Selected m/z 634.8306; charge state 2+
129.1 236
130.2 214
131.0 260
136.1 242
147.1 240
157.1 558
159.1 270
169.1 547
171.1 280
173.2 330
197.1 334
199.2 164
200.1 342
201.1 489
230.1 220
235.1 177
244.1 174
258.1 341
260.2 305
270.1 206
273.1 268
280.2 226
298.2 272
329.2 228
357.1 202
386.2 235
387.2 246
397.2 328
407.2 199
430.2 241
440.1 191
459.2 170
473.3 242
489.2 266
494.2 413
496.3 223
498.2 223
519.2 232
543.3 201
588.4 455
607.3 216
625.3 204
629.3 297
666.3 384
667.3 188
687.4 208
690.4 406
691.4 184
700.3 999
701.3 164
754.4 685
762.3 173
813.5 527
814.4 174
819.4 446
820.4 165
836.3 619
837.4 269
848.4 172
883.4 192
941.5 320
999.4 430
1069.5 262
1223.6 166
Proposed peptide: SANLEFISM(+15.99)LK
Est. probability: 90%
Could also be: IGVYGIFDQEK 5%
Another sequence also explains some of the peaks.
Modified residues: oxidation on M9; Elemental formula: C56H93N13O18S; Intensity explained: 20%; Bonds covered: 9 of 10; Source protein: Methyltransferase type 11 (Tery_2390, Q112G6); Residues: 248-258; Precursor neutral mass: 1267.647 Da
Assigned peaks, taking the likeliest candidate:
129.1 236 y1-H2O
130.2 214 unassigned
131.0 260 a2
136.1 242 unassigned
147.1 240 y1
157.1 558 unassigned
159.1 270 b2
169.1 547 unassigned
171.1 280 unassigned
173.2 330 unassigned
197.1 334 unassigned
199.2 164 unassigned
200.1 342 unassigned
201.1 489 unassigned
230.1 220 unassigned
235.1 177 unassigned
244.1 174 unassigned
258.1 341 unassigned
260.2 305 y2
270.1 206 unassigned
273.1 268 b3
280.2 226 unassigned
298.2 272 unassigned
329.2 228 unassigned
357.1 202 unassigned
386.2 235 b4
387.2 246 unassigned
397.2 328 unassigned
407.2 199 y3
430.2 241 unassigned
440.1 191 unassigned
459.2 170 unassigned
473.3 242 unassigned
489.2 266 unassigned
494.2 413 y4
496.3 223 unassigned
498.2 223 b5-NH3
519.2 232 unassigned
543.3 201 unassigned
588.4 455 unassigned
607.3 216 y5
625.3 204 unassigned
629.3 297 unassigned
666.3 384 unassigned
667.3 188 unassigned
687.4 208 unassigned
690.4 406 unassigned
691.4 184 unassigned
700.3 999 unassigned
701.3 164 unassigned
754.4 685 y6
762.3 173 unassigned
813.5 527 unassigned
814.4 174 unassigned
819.4 446 unassigned
820.4 165 unassigned
836.3 619 unassigned
837.4 269 unassigned
848.4 172 unassigned
883.4 192 y7
941.5 320 unassigned
999.4 430 unassigned
1069.5 262 unassigned
1223.6 166 unassigned

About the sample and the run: The sample under study is from Trichodesmium erythraeum IMS101. Experimental condition: strain: IMS101. Digestion enzyme: trypsin. Instrument used: Orbitrap Fusion. MS2 resolution: low (0.5 m/z tolerance).